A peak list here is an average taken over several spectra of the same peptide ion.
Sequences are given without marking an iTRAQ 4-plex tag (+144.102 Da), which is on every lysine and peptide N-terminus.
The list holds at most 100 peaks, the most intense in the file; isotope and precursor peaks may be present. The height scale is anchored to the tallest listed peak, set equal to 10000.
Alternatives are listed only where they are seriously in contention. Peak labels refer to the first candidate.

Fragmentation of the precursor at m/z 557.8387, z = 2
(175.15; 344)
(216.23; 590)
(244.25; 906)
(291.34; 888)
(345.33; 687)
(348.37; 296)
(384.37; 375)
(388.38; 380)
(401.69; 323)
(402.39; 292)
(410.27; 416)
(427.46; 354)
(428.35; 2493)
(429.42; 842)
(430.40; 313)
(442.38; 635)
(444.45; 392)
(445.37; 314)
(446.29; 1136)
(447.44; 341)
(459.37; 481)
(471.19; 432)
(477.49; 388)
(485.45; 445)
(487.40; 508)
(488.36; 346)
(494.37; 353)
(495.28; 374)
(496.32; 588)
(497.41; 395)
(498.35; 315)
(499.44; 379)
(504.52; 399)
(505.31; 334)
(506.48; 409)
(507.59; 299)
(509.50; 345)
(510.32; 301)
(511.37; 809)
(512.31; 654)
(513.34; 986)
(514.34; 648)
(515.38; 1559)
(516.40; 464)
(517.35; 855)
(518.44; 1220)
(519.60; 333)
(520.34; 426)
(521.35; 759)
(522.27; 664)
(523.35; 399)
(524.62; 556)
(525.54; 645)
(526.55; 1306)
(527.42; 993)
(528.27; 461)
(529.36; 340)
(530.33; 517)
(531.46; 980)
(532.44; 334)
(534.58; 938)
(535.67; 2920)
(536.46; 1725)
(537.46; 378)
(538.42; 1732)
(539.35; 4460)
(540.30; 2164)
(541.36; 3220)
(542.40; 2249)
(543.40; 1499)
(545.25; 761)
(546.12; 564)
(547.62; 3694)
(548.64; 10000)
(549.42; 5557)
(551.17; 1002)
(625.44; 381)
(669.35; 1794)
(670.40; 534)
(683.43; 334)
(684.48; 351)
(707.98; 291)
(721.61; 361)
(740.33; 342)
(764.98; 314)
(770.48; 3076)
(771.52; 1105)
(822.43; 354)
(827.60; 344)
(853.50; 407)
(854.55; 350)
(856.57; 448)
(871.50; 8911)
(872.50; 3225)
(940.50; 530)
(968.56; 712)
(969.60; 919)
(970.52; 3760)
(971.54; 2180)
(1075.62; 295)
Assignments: 175.15 -> y1; 459.37 -> y4; 669.35 -> y6; 770.48 -> y7; 871.50 -> y8; 244.25 -> b1; 446.29 -> b3; 827.60 -> b7; 940.50 -> b8; 539.35 -> y5-NH3; 853.50 -> y8-H2O; 428.35 -> b3-H2O; 541.36 -> b4-H2O; 216.23 -> a1; 548.64 -> parent-H2O 2+; 429.42 -> b3-H2O isotope; 447.44 -> b3 isotope; 540.30 -> y5-NH3 isotope; 670.40 -> y6 isotope; 771.52 -> y7 isotope; 872.50 -> y8 isotope
Best match: VTTLPNGLR
Estimated probability: 99%
Protein: Probable mitochondrial-processing peptidase subunit beta, mitochondrial (MPPbeta, Q42290); Residues: 99-107; Organism: Arabidopsis thaliana

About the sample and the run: This sample is of Arabidopsis thaliana origin. Fragmentation used: CID. Expect fragment mass errors of up to 0.5 m/z.